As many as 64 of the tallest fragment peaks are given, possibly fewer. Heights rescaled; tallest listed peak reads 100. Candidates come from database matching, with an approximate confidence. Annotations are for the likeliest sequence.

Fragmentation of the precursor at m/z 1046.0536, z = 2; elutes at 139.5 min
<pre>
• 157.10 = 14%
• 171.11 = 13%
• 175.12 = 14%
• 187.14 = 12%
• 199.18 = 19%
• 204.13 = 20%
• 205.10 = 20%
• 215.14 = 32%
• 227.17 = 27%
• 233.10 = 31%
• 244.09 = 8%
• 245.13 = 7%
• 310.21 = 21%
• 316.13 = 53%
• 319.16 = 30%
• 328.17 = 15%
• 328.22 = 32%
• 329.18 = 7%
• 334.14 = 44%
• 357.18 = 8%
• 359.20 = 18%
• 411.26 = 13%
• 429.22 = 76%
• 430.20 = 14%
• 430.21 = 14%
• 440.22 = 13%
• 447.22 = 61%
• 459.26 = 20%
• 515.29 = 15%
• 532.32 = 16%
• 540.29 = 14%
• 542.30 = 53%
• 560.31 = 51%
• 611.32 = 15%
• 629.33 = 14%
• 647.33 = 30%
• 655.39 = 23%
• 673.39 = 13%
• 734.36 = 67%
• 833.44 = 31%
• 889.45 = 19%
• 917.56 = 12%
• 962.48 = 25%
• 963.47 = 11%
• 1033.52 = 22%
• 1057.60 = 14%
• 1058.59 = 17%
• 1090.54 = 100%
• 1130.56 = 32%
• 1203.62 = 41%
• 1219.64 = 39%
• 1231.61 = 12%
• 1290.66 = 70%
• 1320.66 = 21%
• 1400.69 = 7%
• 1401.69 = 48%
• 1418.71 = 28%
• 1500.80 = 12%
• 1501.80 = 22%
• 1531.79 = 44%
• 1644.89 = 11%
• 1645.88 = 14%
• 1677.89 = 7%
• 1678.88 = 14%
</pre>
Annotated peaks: [(204.13, "y2"), (319.16, "y3"), (647.33, "y6"), (734.36, "y7"), (833.44, "y8"), (962.48, "y9"), (1033.52, "y10"), (1090.54, "y11"), (1203.62, "y12"), (1290.66, "y13"), (1418.71, "y14"), (233.10, "b2"), (334.14, "b3"), (447.22, "b4"), (560.31, "b5"), (673.39, "b6"), (1058.59, "b10"), (1531.79, "b15"), (1644.89, "b16"), (430.20, "y4-17"), (629.33, "y6-18"), (1400.69, "y14-18"), (1401.69, "y14-17"), (316.13, "b3-18"), (429.22, "b4-18"), (542.30, "b5-18"), (655.39, "b6-18"), (205.10, "a2"), (532.32, "a5"), (171.11, "internal-LG"), (187.14, "internal-TL-28"), (199.18, "internal-LL-28"), (215.14, "internal-TL"), (227.17, "internal-LL"), (244.09, "internal-QD"), (310.21, "internal-TLL-18"), (328.22, "internal-TLL"), (329.18, "internal-LQS"), (357.18, "internal-LQD"), (459.26, "internal-MTLL"), (1645.88, "b16 13C")]
Best candidate: TMTLLLQSLGAEVSSLQDGK, almost certain, 99%
Mods: none | Chemical formula: C89H155N23O32S | Calculated mass: 2090.0929 Da | Matched intensity: 78% | Cleavages seen: 17 of 19 | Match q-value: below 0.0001 | Organism: Ruegeria pomeroyi | Measured neutral mass: 2090.093 Da | Order not fixed by the main ion series: T1-M2, G19-K20

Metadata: The study's record names Alteromonas macleodii and Ruegeria pomeroyi DSS-3. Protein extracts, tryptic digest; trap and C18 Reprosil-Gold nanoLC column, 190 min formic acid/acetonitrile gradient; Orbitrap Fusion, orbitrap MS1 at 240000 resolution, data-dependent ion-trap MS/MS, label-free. Cleavage enzyme: trypsin. Instrument used: Orbitrap Fusion.